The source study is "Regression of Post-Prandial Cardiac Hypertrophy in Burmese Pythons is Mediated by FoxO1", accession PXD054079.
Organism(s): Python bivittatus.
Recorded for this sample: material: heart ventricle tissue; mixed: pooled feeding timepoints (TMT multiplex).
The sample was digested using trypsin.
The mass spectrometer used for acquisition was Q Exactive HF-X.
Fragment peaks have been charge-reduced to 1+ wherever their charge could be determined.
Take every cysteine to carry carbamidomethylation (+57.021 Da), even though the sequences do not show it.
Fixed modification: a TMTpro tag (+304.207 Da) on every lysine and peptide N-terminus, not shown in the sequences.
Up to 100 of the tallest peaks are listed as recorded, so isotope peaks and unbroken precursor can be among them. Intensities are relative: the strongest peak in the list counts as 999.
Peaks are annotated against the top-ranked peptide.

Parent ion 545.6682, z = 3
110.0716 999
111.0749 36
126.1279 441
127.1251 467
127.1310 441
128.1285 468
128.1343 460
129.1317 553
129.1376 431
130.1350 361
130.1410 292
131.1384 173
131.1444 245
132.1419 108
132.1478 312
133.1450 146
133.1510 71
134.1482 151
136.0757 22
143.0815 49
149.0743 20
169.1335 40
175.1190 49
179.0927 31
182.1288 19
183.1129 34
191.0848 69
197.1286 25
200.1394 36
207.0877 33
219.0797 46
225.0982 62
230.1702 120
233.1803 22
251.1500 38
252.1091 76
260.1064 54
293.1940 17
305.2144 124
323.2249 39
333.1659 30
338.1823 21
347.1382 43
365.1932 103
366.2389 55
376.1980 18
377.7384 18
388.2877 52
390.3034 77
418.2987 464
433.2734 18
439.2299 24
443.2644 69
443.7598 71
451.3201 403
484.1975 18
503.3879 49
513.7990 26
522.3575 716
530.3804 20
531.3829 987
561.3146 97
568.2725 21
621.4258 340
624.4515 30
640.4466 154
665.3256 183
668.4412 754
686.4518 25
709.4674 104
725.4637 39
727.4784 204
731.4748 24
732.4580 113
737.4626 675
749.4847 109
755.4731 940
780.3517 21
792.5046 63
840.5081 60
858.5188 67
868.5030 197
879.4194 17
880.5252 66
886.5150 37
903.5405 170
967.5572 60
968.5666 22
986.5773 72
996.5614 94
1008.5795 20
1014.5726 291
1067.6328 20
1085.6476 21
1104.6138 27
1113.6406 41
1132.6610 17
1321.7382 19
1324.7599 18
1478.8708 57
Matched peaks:
imm H: 110.0716
imm H M+1: 111.0749
reporter ion: 126.1279
reporter ion: 127.1251
reporter ion: 127.1310
reporter ion: 128.1285
reporter ion: 128.1343
reporter ion: 129.1317
reporter ion: 129.1376
reporter ion: 130.1350
reporter ion: 130.1410
reporter ion: 131.1384
reporter ion: 131.1444
reporter ion: 132.1419
reporter ion: 132.1478
reporter ion: 133.1450
reporter ion: 133.1510
reporter ion: 134.1482
internal SM-CO: 191.0848
internal HS-H2O: 207.0877
internal SM: 219.0797
internal HS: 225.0982
internal LH: 251.1500
internal MQ: 260.1064
intact tag: 305.2144
internal LHS: 338.1823
internal SMQ: 347.1382
a1: 390.3034
b1: 418.2987
b5 2+: 443.7598
y1: 451.3201
internal HSMQ: 484.1975
a2: 503.3879
y2: 522.3575
b2: 531.3829
y3: 621.4258
a3: 640.4466
b3: 668.4412
a4: 727.4784
y4-H2O: 731.4748
y4-NH3: 732.4580
b4-H2O: 737.4626
y4: 749.4847
b4: 755.4731
a5: 858.5188
b5-H2O: 868.5030
y5: 880.5252
b5: 886.5150
y6: 967.5572
y6 M+1: 968.5666
a6: 986.5773
b6-H2O: 996.5614
b6: 1014.5726
a7: 1085.6476
y7: 1104.6138
b7: 1113.6406
Suggested sequence: LLHSMQVAK [high]
Modified residues: only the fixed ones
Chemical formula: C61[13C]14H129N15[15N]4O18S
Theoretical neutral mass: 1633.9835 Da
Precursor mass error: -0.4 ppm
Protein match: Nebulin-related-anchoring protein (NRAP, A0A9F2R2M4)
Precursor neutral mass: 1633.983 Da
Residues the ladder does not order: none